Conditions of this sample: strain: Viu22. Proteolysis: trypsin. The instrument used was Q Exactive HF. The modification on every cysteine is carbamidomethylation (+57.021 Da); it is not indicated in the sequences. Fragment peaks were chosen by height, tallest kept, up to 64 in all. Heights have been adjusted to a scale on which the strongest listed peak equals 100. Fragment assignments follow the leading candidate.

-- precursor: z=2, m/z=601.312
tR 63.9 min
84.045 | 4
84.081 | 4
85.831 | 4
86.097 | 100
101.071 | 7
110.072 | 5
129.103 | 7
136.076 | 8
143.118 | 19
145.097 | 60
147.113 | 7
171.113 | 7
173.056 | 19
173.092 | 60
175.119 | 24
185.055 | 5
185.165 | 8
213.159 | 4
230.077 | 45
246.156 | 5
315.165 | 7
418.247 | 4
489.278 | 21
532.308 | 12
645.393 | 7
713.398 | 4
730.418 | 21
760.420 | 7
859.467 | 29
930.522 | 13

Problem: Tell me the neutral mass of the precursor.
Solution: Neutral mass: 1200.609 Da; formula: (m/z − 1.00728) × 2.

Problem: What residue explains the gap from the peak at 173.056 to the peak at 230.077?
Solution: Peak-to-peak difference 57.021; matches glycine (G), residue mass 57.021.

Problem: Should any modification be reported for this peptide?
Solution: No, nothing to report.

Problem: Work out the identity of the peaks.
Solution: 175.119 [y1], 246.156 [y2], 489.278 [y5], 730.418 [y7], 859.467 [y8], 173.056 [b2], 230.077 [b3], 713.398 [y7-NH3], 143.118 [int(GL-CO)], 171.113 [int(GL)], 315.165 [int(AATA)], 84.045 [immonium E-H2O], 86.097 [immonium L/I], 101.071 [immonium Q]

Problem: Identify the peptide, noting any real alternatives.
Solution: DGGLEQLAATAR [very strong, 99%]
Probable second peptide in the scan: TAVGIDIGGTGIK [z=2] - 147.113 [y1], 173.092 [b2], 532.308 [y6], 645.393 [y7], 760.420 [y8], 930.522 [y10]